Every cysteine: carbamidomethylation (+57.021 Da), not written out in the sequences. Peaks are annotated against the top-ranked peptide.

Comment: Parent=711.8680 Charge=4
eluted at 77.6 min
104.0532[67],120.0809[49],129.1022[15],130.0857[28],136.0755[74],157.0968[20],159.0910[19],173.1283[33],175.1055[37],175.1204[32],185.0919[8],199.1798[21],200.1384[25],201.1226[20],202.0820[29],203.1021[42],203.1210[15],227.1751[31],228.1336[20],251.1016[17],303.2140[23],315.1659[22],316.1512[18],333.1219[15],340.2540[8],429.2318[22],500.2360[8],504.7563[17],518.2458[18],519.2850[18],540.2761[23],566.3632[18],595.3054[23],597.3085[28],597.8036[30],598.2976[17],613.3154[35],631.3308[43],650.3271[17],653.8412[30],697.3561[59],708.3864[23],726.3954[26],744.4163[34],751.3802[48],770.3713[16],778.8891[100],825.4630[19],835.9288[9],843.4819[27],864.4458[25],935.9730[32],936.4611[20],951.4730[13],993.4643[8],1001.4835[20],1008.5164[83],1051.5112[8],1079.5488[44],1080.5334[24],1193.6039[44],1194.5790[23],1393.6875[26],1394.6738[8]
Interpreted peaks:
- y1, 175.1204
- y2, 303.2140
- y4, 519.2850
- y5, 650.3271
- y6, 751.3802
- y7, 864.4458
- y9, 1008.5164
- y9(2+), 504.7563
- y10, 1079.5488
- y10(2+), 540.2761
- y11, 1193.6039
- y11(2+), 597.3085
- y12(2+), 653.8412
- y13, 1393.6875
- y13(2+), 697.3561
- y14(2+), 778.8891
- y16(3+), 595.3054
- y17(2+), 935.9730
- y18(2+), 1001.4835
- b2, 203.1021
- b5, 518.2458
- b6, 631.3308
- b7, 744.4163
- b8, 843.4819
- y14-NH3(2+), 770.3713
- b2-H2O, 185.0919
- b5-H2O, 500.2360
- b6-H2O, 613.3154
- b7-H2O, 726.3954
- b8-H2O, 825.4630
- a2, 175.1055
- int(SL-CO), 173.1283
- int(LL-CO), 199.1798
- int(NL-CO), 200.1384
- int(SL), 201.1226
- int(SN), 202.0820
- int(LL), 227.1751
- int(NL), 228.1336
- int(YS), 251.1016
- int(SNL), 315.1659
- int(SDL), 316.1512
- int(MSN), 333.1219
- int(SDLL), 429.2318
- Imm-M, 104.0532
- Imm-Y, 136.0755
Call: TTSDLLLVMSNLYSLNAGSLTMSEKR
Conf.: 0.99
Competing matches: -
PTMs: none | Mass error: +0.7 ppm | Matched intensity: 80% | Bonds covered: 19 of 25 | Protein match: UTP--glucose-1-phosphate uridylyltransferase (UGP2, Q16851) | Location: 397-422 | Taxon: Homo sapiens | Precursor neutral mass: 2843.443 Da

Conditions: organism=Homo sapiens. Recorded for this sample: material: ejaculated spermatozoa. Cleaved with trypsin. Ion dissociation was performed by HCD.